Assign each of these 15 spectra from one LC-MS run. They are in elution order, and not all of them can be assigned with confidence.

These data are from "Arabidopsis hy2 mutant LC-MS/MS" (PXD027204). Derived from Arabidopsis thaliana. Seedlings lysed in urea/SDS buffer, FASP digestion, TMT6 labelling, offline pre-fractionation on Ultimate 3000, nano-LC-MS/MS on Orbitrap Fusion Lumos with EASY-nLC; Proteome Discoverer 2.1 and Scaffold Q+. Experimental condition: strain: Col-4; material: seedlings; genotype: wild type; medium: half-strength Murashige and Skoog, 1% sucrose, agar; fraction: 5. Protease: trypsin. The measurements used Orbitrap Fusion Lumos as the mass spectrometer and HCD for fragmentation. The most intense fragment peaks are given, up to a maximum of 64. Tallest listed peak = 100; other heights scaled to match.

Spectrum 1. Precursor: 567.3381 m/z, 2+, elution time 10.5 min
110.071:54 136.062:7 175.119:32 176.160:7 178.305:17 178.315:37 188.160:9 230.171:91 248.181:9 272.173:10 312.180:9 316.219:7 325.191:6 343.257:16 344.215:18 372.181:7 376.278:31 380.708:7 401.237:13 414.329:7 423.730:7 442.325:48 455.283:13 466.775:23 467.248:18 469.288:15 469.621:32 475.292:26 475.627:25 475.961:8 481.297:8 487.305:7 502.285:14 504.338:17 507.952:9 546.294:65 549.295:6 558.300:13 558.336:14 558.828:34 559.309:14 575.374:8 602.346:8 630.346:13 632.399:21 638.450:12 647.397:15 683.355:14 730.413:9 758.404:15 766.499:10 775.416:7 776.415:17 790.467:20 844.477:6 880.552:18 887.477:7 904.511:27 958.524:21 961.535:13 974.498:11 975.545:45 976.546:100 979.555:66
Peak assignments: 376.28: y1 +K(tmt), 575.37: y4 +GAA, 790.47: y7 +GSA, 344.22: b1 +(tmt)-N, 401.24: b2 +G, 559.31: b4 +SA, 758.40: b7 +GAA, 316.22: a1, 730.41: a7, 558.34: precursor-H2O^2+, 558.83: precursor-NH3^2+, 230.17: tag ion
Putative peptide: (tmt)-NGSAGAAK(tmt)
Certainty: very weak
Other candidates: (tmt)-NGSAAGAK(tmt) [very weak]
Two adjacent residues could be the other way round.

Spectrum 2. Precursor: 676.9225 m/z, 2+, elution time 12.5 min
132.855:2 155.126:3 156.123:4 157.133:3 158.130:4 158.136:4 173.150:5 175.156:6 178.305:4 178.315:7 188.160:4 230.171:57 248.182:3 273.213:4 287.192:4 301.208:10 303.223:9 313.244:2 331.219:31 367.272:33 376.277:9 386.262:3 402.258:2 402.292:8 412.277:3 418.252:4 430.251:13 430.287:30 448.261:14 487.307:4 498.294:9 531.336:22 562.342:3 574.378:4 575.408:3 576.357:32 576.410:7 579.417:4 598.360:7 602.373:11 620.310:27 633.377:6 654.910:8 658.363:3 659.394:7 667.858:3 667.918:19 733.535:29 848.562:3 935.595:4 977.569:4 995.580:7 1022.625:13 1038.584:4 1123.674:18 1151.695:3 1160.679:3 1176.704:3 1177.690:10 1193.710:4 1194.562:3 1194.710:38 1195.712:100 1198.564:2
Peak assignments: no assignments
Putative peptide: not identified

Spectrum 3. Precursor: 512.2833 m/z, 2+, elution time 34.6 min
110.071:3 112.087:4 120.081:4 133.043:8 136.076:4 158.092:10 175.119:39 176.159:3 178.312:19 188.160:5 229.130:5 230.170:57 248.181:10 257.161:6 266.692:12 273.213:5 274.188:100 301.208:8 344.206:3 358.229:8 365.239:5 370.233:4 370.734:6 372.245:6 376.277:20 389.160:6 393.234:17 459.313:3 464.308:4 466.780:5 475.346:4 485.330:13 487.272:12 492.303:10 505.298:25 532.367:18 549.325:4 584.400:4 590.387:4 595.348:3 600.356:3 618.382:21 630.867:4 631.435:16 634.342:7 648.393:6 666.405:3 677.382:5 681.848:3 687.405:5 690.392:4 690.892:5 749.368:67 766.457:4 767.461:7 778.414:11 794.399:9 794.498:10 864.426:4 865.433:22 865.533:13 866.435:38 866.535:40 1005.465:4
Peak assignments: 175.12: y1 +R, 358.23: b2 +(tmt)-GA, 505.30: b3 +F, 618.38: b4 +I, 778.41: b5 +C(cam), 158.09: y1-NH3, 229.13: y2-NH3, 389.16: y3-NH3, 590.39: a4, 112.09: imm. R-NH3, 120.08: imm. F, 133.04: imm. C(cam), 230.17: tag ion
Putative peptide: (tmt)-GAFIC(cam)AR
Certainty: moderate
Other candidates: nothing close

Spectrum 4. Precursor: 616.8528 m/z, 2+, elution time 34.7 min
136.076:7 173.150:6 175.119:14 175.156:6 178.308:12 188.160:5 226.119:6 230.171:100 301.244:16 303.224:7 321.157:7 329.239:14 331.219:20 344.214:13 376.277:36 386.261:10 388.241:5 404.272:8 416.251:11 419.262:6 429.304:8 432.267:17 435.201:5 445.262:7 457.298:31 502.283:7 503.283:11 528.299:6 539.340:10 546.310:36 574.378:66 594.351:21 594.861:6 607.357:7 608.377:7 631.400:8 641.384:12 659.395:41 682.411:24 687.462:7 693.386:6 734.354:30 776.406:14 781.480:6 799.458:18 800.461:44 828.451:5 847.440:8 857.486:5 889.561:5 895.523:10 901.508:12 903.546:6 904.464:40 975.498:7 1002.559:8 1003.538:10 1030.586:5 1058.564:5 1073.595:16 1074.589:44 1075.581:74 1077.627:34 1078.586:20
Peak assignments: no assignments
Putative peptide: none found

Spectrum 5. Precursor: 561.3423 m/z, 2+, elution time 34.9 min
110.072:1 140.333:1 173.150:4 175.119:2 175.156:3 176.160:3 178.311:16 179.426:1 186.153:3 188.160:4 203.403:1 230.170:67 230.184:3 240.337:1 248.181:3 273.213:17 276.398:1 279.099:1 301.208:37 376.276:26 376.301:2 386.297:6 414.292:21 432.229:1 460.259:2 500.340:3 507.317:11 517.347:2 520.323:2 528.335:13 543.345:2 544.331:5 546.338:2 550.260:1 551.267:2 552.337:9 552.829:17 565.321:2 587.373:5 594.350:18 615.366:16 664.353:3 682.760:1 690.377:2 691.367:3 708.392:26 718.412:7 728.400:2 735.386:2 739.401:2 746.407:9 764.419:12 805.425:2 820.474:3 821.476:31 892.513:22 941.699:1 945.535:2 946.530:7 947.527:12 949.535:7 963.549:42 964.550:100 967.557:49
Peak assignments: no assignments
Putative peptide: no confident match

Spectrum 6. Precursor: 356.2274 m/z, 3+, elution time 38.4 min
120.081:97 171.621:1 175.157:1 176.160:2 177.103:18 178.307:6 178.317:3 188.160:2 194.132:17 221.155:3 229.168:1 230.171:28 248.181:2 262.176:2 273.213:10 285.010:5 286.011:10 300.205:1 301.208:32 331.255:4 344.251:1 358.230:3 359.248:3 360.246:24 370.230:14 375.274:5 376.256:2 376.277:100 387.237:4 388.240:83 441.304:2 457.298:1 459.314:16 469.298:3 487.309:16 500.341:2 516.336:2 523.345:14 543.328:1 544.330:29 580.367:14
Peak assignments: no assignments
Putative peptide: unknown

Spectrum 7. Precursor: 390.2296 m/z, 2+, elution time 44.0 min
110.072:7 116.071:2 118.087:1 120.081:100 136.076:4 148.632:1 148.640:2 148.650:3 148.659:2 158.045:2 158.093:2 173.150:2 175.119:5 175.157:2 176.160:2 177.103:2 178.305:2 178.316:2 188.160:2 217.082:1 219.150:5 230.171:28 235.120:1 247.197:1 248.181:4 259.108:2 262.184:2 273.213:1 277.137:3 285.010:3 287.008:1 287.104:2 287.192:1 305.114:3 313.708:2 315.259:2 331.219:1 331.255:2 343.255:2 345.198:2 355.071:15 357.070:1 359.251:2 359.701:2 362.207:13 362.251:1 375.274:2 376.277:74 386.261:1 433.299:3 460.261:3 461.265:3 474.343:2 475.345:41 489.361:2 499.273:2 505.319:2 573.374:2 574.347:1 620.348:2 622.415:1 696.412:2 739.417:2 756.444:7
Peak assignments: no assignments
Putative peptide: not identified

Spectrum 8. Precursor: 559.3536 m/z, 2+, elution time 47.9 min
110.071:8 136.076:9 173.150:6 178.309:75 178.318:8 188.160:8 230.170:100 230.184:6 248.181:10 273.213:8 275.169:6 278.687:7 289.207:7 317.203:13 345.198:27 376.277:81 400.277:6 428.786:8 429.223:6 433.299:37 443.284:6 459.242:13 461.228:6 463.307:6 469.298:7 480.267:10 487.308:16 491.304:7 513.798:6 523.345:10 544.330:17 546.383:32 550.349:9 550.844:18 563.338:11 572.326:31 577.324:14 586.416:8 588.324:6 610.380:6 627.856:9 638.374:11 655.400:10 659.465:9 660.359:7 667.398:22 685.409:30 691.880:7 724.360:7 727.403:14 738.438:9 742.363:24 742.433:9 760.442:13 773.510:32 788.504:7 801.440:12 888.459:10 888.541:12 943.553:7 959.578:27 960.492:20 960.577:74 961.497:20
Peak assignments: no assignments
Putative peptide: not identified

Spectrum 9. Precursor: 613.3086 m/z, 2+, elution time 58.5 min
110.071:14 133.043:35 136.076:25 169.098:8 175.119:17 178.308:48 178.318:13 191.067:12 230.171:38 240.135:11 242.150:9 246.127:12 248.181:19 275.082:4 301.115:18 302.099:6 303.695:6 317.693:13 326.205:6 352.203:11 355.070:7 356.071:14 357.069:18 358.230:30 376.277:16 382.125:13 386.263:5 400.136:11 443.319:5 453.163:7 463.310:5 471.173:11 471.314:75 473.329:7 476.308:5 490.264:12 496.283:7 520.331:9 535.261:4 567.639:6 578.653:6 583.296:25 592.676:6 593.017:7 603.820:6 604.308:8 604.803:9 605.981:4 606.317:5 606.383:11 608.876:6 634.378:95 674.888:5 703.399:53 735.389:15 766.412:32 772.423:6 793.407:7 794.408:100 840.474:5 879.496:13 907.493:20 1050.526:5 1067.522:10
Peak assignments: 191.07: y2 +GD, 358.23: b1 +(tmt)-Q, 471.31: b2 +L, 634.38: b3 +Y, 794.41: b4 +C(cam), 907.49: b5 +L, 301.12: y3-H2O, 302.10: y3-NH3, 443.32: a2, 606.38: a3, 766.41: a4, 879.50: a5, 604.31: precursor-H2O^2+, 133.04: imm. C(cam), 136.08: imm. Y, 230.17: tag ion
Putative peptide: (tmt)-QLYC(cam)LQGD
Certainty: strong
Other candidates: nothing close
Chemical formula: C50[13C]4H85N12[15N]O17S
Precursor error: +1.2 ppm

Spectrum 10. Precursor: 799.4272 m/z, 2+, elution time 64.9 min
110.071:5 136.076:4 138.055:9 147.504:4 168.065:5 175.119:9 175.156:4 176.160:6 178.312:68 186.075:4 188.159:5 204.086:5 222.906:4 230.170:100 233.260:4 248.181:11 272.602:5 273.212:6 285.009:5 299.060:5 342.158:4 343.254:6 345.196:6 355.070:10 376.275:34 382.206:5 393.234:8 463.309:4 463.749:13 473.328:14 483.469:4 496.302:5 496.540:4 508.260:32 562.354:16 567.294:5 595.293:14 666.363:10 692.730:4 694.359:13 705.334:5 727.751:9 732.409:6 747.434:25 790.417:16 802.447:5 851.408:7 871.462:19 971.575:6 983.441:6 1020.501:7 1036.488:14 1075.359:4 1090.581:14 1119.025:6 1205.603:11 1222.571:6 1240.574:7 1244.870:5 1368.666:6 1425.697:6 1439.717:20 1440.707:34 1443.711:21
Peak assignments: no assignments
Putative peptide: unknown

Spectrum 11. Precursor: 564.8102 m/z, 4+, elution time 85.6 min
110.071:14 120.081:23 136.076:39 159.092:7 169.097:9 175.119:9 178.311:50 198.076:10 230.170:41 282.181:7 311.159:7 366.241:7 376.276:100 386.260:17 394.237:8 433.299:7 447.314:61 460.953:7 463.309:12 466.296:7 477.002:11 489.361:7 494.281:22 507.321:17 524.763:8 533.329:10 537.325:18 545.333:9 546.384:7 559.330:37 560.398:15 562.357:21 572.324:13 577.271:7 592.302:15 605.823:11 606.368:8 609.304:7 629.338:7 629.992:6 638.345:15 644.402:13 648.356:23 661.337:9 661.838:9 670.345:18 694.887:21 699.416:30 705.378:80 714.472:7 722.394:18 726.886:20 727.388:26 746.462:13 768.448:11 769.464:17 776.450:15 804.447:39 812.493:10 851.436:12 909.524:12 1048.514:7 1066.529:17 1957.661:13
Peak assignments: 376.28: y1 +K(tmt), 562.36: y2 +W, 699.42: y3 +H, 812.49: y4 +L, 605.82: y7^2+ +NM(ox)H, 670.35: y8^2+ +E, 726.89: y9^2+ +I, 386.26: b2 +(tmt)-GV, 533.33: b3 +F, 648.36: b4 +D, 705.38: b5 +G, 804.45: b6 +V, 545.33: y2-NH3, 638.35: y8-CH4SO^2+, 661.34: y8-H2O^2+, 694.89: y9-CH4SO^2+, 776.45: a6, 110.07: imm. H, 120.08: imm. F, 159.09: imm. W, 230.17: tag ion, 661.84: y8-H2O^2+ isotope, 727.39: y9^2+ isotope
Putative peptide: (tmt)-GVFDGVIENM(ox)HLHWK(tmt)
Certainty: strong
Other candidates: nothing close
Chemical formula: C98[13C]8H160N24[15N]2O26S
Precursor error: +8.4 ppm

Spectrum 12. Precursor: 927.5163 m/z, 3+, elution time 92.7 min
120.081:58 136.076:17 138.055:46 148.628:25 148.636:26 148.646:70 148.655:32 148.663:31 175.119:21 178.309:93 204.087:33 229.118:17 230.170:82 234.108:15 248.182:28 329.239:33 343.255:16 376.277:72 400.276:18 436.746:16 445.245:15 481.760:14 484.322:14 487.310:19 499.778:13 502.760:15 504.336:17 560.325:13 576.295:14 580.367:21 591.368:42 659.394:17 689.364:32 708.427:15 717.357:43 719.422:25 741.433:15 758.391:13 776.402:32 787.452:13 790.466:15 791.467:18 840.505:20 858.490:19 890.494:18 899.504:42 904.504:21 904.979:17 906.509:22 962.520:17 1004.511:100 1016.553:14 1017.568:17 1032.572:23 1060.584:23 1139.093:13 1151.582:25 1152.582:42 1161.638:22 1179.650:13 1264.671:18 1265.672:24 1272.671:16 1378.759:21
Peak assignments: no assignments
Putative peptide: unassigned

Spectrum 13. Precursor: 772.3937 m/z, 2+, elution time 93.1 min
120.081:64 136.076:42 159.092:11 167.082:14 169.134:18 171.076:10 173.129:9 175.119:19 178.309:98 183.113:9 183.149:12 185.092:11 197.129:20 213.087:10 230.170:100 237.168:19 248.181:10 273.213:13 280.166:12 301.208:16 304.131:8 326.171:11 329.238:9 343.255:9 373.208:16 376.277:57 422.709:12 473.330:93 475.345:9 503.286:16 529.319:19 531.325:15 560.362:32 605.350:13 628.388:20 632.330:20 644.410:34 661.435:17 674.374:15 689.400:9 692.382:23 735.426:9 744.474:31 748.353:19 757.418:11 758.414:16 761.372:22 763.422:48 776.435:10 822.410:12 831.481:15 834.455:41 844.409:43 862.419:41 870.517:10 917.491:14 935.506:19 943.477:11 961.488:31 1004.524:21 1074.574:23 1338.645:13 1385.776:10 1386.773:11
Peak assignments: no assignments
Putative peptide: unassigned

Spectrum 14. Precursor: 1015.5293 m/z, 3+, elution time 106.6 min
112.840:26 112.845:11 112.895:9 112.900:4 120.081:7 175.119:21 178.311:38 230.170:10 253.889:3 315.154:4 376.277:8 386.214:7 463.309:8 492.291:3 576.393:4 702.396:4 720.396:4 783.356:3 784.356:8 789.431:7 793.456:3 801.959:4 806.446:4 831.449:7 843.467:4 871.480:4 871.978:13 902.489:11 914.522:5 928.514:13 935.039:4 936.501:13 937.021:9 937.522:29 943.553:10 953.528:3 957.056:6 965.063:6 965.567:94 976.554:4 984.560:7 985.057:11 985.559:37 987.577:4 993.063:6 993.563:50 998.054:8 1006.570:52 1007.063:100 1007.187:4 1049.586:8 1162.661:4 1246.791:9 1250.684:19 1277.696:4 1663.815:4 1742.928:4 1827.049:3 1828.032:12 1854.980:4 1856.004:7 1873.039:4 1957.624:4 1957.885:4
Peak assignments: 376.28: y1 +K(tmt), 463.31: y2 +S, 576.39: y3 +I, 806.45: y5 +DD, 1006.57: y7 +SL, 1250.68: y9 +PF, 702.40: b5, 789.43: b6 +S, 936.50: b7 +F, 1049.59: b8 +L, 1162.66: b9 +L, 1277.70: b10 +D, 1663.82: b14-H2O, 120.08: imm. F, 230.17: tag ion
Putative peptide: (tmt)-SAISNSFLLDDDSSIPFSLDDISK(tmt)
Certainty: very strong
Other candidates: nothing close
Chemical formula: C129[13C]8H216N28[15N]2O47
Precursor error: +0.6 ppm

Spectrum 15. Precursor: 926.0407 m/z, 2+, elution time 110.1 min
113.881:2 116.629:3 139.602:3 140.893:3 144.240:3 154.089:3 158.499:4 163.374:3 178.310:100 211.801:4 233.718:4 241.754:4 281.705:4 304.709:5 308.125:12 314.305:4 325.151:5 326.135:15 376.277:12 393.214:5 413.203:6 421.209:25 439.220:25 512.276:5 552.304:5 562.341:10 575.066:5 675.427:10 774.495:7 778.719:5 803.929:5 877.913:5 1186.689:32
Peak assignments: no assignments
Putative peptide: none found